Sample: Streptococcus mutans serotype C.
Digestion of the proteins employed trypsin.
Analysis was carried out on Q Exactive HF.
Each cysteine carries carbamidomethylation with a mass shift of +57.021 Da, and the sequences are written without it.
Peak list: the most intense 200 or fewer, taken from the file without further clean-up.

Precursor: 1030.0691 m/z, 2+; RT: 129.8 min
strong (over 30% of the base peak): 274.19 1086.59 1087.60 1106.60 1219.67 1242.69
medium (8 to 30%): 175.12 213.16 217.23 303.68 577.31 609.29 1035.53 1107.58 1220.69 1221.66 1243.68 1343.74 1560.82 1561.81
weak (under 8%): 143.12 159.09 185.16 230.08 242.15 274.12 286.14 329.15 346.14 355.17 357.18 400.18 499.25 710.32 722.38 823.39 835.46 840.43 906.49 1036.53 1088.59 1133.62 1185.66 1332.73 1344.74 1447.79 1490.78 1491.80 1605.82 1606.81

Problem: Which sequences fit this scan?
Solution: {"VILQDFTGVPVVVDLASMR": "firm"}

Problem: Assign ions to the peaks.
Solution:
m/z 175.12: y1
m/z 577.31: y5
m/z 1086.59: y10
m/z 1185.66: y11
m/z 1242.69: y12
m/z 1343.74: y13
m/z 1490.78: y14
m/z 1605.82: y15
m/z 213.16: b2
m/z 185.16: a2
m/z 357.18: LQD internal
m/z 1087.60: y10 M+1
m/z 1344.74: y13 M+1
m/z 1606.81: y15 M+1

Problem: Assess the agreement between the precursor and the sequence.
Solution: Calculated m/z: 1030.0665; error: +2.6 ppm.

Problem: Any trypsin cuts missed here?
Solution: Zero.

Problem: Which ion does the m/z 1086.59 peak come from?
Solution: That peak, m/z 1086.59, is y10: the last 10 residues (PVVVDLASMR), charge 1+.

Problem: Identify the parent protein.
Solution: Aconitate hydratase A (acn, Q59938), residues 81 to 99.